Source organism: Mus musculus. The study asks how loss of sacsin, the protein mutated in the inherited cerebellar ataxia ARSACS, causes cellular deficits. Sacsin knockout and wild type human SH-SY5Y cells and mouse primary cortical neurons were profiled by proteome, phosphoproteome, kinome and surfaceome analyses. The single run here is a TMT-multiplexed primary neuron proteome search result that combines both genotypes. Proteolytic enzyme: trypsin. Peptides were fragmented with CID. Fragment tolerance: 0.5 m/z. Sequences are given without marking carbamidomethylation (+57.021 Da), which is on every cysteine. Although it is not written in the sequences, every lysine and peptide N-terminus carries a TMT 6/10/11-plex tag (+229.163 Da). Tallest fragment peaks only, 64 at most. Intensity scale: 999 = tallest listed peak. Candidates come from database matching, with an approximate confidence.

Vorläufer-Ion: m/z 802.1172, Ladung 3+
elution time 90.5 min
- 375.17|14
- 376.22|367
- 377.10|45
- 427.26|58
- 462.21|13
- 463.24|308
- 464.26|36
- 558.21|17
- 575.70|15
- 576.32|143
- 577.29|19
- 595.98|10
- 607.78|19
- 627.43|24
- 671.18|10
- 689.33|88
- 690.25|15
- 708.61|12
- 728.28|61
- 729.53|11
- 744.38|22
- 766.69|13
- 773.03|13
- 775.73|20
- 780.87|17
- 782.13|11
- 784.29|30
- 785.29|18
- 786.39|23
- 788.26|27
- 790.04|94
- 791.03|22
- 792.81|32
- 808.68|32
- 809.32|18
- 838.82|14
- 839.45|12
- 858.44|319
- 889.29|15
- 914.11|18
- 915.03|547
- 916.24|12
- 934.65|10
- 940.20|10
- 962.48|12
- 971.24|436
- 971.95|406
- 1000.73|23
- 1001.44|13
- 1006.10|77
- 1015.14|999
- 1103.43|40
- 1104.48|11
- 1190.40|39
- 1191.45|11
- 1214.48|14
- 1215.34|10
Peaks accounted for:
m/z 376.22: y1
m/z 463.24: y2
m/z 576.32: y3
m/z 689.33: y4
m/z 788.26: y5
m/z 790.04: y12²⁺
m/z 627.43: b4
m/z 728.28: b5
m/z 1103.43: b8
m/z 1190.40: b9
m/z 744.38: b12²⁺
m/z 808.68: b13²⁺
m/z 858.44: b14²⁺
m/z 915.03: b15²⁺
m/z 971.24: b16²⁺
m/z 1015.14: b17²⁺
m/z 1006.10: b17-H2O²⁺
m/z 377.10: y1 isotope
m/z 464.26: y2 isotope
m/z 577.29: y3 isotope
m/z 690.25: y4 isotope
m/z 1104.48: b8 isotope
m/z 1191.45: b9 isotope
Peptide: ALNVTPDYSPEAEVLLSK (99%)
PTMs: only the fixed ones; Backbone bonds with an ion: 11 of 17; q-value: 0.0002; Protein: Tetratricopeptide repeat protein 5 (Ttc5, Q99LG4); Organism: Mus musculus; Precursor neutral mass: 2403.330 Da